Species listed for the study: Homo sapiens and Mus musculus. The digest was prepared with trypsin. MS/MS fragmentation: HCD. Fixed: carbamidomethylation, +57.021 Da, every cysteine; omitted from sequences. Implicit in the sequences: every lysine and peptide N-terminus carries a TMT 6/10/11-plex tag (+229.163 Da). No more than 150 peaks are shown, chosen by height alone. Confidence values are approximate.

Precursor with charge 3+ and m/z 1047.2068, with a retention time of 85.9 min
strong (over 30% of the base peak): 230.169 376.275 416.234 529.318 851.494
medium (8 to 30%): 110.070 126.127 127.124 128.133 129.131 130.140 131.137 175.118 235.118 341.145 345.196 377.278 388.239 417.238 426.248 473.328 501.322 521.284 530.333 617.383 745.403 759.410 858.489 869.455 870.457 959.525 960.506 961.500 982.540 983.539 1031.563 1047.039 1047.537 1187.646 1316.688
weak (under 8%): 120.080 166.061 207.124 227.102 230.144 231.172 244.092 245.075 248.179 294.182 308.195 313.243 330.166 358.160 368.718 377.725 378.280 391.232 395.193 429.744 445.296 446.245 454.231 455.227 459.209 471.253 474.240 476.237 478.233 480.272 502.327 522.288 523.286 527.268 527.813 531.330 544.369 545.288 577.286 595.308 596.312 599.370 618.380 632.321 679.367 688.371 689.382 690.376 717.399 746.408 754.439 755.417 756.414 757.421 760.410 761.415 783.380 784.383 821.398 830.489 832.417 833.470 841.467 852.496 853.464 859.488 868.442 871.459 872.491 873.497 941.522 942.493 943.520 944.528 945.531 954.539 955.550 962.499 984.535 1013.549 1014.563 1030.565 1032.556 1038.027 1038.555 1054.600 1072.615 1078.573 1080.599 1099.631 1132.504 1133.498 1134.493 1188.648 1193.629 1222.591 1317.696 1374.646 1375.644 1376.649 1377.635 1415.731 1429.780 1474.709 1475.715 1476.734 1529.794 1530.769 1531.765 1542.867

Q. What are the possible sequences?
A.
#1 NSNSLLTLDELIDQDDCIPHSGPK 99%

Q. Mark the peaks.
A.
H immonium 110.070
tag reporter 126.127
tag reporter 127.124
tag reporter 128.133
tag reporter 129.131
tag reporter 130.140
tag reporter 131.137
cleaved tag 230.169
cleaved tag isotope 231.172
internal-TLD 330.166
internal-LDE 358.160
y5-H2O++ 368.718
y1 376.275
y1 isotope 377.278
y5++ 377.725
y1 2nd isotope 378.280
y6++ 426.248
internal-TLDE 459.209
y2 473.328
b3 545.288
y4-H2O 599.370
y4 617.383
y4 isotope 618.380
b4 632.321
b5 745.403
b5 isotope 746.408
y5 754.439
a6 830.489
b6-NH3 841.467
y6 851.494
y6 isotope 852.496
b6 858.489
b6 isotope 859.488
b7-H2O 941.522
b7 959.525
b8-H2O 1054.600
b8 1072.615
b9 1187.646
b9 isotope 1188.648
b10 1316.688
b10 isotope 1317.696
b11 1429.780
b12 1542.867

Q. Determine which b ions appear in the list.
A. b3, b4, b5, b6, b7, b8, b9, b10, b11 and b12.

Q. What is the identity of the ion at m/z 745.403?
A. m/z 745.403 is identified as b5, representing the first 5 residues (NSNSL), charge 1+.

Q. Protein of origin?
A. Zinc finger protein 638 (Znf638, Q61464, Mus musculus), residues 1632 to 1655; it is shared, with other genes numbering 1.